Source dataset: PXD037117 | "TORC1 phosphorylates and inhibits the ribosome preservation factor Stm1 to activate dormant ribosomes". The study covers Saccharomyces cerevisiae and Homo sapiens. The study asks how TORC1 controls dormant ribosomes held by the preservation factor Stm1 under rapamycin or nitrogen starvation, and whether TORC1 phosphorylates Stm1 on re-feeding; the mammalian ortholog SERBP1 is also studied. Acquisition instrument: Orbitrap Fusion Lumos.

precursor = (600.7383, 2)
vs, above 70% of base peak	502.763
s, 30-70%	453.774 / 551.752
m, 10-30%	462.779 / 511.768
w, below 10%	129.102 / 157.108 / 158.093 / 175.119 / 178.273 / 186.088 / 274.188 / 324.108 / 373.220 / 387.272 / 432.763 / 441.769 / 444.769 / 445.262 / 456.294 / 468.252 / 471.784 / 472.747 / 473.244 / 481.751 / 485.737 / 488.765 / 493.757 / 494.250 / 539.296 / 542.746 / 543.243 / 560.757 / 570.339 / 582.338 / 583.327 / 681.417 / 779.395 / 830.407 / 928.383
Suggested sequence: S[+79.9663]RS[+79.9663]RS[+79.9663]LVR [0.99]
Molecular formula: C38H76N17O21P3 | Theoretical neutral mass: 1199.4615 Da | Explained intensity: 23% | Cleavages seen: 4 of 7 | Residues whose order the peaks leave open: S1-R2, S3-S5
Fragment annotation:
157.11	y1-H2O
158.09	y1-NH3
175.12	y1
274.19	y2
324.11	b2
387.27	y3
456.29	y4-H3PO4
468.25	y7-H3PO4(2+)
551.75	prec-H3PO4(2+)
779.40	y6-H3PO4
928.38	b7-H3PO4